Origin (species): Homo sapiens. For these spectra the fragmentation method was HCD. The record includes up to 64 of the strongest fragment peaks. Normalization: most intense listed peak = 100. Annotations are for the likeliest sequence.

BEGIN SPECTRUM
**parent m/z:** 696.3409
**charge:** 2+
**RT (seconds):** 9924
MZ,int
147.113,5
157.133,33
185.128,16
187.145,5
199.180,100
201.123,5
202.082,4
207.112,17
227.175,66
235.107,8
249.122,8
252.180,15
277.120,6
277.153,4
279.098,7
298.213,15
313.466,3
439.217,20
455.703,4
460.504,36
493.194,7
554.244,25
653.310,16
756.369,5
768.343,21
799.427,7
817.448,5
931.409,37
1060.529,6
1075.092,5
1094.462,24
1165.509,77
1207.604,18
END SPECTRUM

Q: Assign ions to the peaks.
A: 147.113 y1 | 439.217 y3 | 554.244 y4 | 653.310 y5 | 768.343 y6 | 931.409 y7 | 1094.462 y8 | 1165.509 y9 | 227.175 b2 | 298.213 b3 | 199.180 a2 | 157.133 int. IA-CO | 185.128 int. IA | 207.112 int. AY-CO | 235.107 int. AY | 279.098 int. YD | 493.194 int. YDVD

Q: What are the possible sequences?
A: LIAYYDVDYEK
ID confidence: 0.99

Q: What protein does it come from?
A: Protein disulfide-isomerase A3 (PDIA3, P30101), residues 261 to 271.

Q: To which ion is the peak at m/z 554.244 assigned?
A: Assignment for m/z 554.244: y4, i.e. the last 4 residues (DYEK), charge 1+.

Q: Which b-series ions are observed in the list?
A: b2 and b3.